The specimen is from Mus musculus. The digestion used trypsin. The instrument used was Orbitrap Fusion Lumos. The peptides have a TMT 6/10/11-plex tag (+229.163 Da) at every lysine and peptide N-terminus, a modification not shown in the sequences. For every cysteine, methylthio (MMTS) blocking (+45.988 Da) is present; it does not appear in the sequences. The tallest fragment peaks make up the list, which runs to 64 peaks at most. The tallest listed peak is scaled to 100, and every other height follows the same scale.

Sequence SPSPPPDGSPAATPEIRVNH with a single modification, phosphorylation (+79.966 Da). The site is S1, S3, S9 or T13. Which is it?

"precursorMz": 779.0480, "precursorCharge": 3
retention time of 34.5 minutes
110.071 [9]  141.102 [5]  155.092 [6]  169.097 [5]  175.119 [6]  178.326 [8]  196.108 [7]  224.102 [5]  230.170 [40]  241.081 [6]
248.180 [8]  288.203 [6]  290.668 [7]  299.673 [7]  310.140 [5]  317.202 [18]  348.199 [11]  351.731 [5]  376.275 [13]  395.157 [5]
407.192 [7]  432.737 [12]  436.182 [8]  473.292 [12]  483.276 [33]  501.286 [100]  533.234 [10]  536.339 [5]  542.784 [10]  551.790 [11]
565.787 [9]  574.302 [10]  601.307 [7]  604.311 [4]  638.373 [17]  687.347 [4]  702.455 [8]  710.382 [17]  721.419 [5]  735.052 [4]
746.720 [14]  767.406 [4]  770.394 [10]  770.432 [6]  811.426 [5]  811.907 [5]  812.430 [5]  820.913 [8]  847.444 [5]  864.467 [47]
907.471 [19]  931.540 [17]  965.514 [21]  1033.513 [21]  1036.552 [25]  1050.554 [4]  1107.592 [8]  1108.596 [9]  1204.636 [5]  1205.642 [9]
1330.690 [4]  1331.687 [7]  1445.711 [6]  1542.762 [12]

Looking at y8+ at 965.514, y9+ at 1036.552 and y10+ at 1107.592, the match is with S9, not with T13. Putting the modification on S9 matches b3+ at 501.286 and b7+ at 907.471; putting it on S3 does not. The fragment evidence, b1+ at 317.202, b3+ at 501.286 and b7+ at 907.471, agrees with S9 but not with S1. The peptide is SPSPPPDGS[+79.9663]PAATPEIRVNH, with the modification on S9.

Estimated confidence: 99%
Identified fragments: b3+ at 501.286 | y7+ at 864.467 | intact tag at 230.170 | b3-H2O+ at 483.276 | y9+ at 1036.552 | b18++ at 1033.513 | y8+ at 965.514 | b7+ at 907.471 | b1+ at 317.202 | y5+ at 638.373 | a3+ at 473.292 | y15-H3PO4+ at 1542.762 | y7++ at 432.737 | y10+ isotope at 1108.596 | immonium H at 110.071 | y10+ at 1107.592 | y13-H3PO4+ isotope at 1331.687 | int. PPPD at 407.192 | y14-H3PO4+ at 1445.711 | y7-NH3+ at 847.444 | int. PA at 169.097 | int. PPD at 310.140 | y11+ at 1204.636 | int. PA-CO at 141.102 | y13-H3PO4+ at 1330.690